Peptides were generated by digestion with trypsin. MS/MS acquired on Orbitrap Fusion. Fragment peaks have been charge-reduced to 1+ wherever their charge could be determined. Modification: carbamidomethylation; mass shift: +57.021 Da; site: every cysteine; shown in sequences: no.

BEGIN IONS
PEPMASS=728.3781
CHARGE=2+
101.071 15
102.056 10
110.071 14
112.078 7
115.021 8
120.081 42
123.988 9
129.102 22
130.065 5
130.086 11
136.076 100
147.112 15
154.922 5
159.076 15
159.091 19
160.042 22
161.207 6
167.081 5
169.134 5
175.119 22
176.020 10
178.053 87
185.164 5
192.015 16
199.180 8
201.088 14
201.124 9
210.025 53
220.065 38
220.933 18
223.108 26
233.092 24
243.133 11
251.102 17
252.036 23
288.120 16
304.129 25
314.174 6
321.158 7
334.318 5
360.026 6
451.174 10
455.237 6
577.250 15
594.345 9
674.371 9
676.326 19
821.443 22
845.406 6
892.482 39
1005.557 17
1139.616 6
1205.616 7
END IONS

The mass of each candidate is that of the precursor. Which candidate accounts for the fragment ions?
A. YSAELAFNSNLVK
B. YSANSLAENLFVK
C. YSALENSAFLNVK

Best fit: A
How many b and y ions does each candidate match? 7 for A, 2 for B and 3 for C.

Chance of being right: 0.99
Explained peaks: 147.112 = y1, 674.371 = y6, 821.443 = y7, 892.482 = y8, 1005.557 = y9, 1205.616 = y11, 251.102 = b2, 451.174 = b4, 129.102 = y1-H2O, 130.086 = y1-NH3, 233.092 = b2-H2O, 304.129 = b3-H2O, 223.108 = a2, 120.081 = F immonium, 136.076 = Y immonium